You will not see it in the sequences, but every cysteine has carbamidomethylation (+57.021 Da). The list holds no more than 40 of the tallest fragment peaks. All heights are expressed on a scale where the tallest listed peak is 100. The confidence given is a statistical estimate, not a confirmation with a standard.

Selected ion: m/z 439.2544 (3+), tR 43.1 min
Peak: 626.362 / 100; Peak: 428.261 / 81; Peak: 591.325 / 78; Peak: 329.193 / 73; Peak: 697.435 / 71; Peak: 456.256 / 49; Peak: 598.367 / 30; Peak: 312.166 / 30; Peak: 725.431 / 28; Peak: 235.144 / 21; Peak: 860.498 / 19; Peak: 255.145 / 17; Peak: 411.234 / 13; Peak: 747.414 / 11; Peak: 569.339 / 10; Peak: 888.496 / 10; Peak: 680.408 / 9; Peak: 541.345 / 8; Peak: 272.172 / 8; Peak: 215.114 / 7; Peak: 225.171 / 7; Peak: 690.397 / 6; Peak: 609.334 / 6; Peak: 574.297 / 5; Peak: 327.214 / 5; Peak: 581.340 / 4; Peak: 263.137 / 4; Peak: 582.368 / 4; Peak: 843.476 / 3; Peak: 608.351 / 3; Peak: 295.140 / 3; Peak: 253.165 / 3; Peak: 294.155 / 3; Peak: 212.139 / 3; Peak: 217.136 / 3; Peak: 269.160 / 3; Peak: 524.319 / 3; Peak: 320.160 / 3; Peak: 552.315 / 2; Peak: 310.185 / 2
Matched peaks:
int. VY-CO 235.144
b2-NH3 253.165
y2-NH3 255.145
int. VY 263.137
y2 272.172
b3-NH3 310.185
y3-NH3 312.166
int. GVY 320.160
b3 327.214
y3 329.193
y4-NH3 411.234
y4 428.261
b4 456.256
a5 541.345
b5-NH3 552.315
b5 569.339
y5-NH3 574.297
y5 591.325
a6 598.367
b6-H2O 608.351
b6-NH3 609.334
b6 626.362
y6 690.397
a7 697.435
b7 725.431
y7 747.414
y8-NH3 843.476
y8 860.498
b8 888.496
Proposed peptide: RIGELGVYVGPR (high, 99%)
PTMs: none | Matched intensity: 94% | Backbone bonds with an ion: 8 of 11 | Source protein: Phosphatidylinositol 4-phosphate 5-kinase (LMXM_05_1080, E9AKL5) | Location: 216-227 | Protein's organism: Leishmania mexicana | Precursor neutral mass: 1314.741 Da | Order taken from the database: R1-G3, P11-R12

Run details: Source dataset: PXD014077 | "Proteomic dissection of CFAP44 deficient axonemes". The biological source of the sample is Leishmania mexicana MHOM/GT/2001/U1103. Recorded for this sample: strain: MHOM/GT/2001/U1103 Cas9 T7; material: flagellar skeletons (axonemes) of promastigotes; genotype: parental (Cas9 T7); extract: detergent- and salt-insoluble flagellar skeleton fraction. Protein cleavage by trypsin. MS instrument: Q Exactive | fragmentation: HCD.